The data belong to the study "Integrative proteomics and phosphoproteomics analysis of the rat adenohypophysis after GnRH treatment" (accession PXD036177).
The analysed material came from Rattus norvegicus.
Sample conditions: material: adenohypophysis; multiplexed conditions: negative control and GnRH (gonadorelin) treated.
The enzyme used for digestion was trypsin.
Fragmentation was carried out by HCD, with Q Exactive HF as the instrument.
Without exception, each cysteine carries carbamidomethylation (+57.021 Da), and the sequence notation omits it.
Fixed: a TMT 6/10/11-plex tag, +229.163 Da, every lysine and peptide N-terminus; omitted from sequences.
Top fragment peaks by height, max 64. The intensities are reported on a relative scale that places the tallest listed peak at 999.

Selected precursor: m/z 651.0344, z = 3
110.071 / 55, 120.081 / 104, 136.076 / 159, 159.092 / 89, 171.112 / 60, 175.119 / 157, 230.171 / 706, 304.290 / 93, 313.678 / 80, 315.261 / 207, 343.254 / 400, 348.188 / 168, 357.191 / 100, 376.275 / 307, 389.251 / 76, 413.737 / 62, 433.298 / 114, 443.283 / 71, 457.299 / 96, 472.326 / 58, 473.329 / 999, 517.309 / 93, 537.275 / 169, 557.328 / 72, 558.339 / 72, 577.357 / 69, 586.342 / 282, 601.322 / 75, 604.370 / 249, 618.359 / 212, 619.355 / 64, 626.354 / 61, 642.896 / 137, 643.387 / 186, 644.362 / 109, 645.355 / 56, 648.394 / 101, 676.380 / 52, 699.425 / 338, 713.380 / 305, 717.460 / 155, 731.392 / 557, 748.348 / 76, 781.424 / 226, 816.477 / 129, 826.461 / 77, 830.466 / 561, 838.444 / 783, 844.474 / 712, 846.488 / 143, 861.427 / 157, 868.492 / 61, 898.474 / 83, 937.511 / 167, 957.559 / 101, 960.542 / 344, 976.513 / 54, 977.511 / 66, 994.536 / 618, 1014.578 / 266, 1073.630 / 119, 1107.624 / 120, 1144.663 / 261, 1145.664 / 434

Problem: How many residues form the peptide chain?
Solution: Number of residues: 16.

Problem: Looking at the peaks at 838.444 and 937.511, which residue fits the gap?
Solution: The observed gap, 99.067, agrees with the residue mass of valine (V), 99.068.

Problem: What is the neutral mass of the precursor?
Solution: 1950.081 Da, calculated as (m/z − 1.00728) × 3.

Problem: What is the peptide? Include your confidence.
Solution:
1. VNNSSLIGVGYTQTLR | almost certain

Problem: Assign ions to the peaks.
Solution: 136.076 [Y immonium]; 175.119 [y1]; 230.171 [tag ion]; 389.251 [y3]; 443.283 [b2]; 517.309 [y4]; 557.328 [b3]; 618.359 [y5]; 626.354 [b4-18]; 644.362 [b4]; 645.355 [parent-17(3+)]; 713.380 [b5-18]; 731.392 [b5]; 781.424 [y6]; 816.477 [a6]; 826.461 [b6-18]; 838.444 [y7]; 844.474 [b6]; 937.511 [y8]; 957.559 [b7]; 976.513 [y9-18]; 977.511 [y9-17]; 994.536 [y9]; 1014.578 [b8]; 1107.624 [y10]

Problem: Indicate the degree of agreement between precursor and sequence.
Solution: The error is +3.9 ppm relative to the theoretical m/z of 651.0319.

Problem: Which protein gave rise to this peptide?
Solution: Non-selective voltage-gated ion channel VDAC2 (Vdac2, P81155), residues 249 to 264 (other genes whose proteins hold it: 1).

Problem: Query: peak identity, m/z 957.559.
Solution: m/z 957.559 is labelled b7, which refers to the first 7 residues (VNNSSLI), charge 1+.

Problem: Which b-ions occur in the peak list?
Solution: b2, b3, b4, b5, b6, b7 and b8.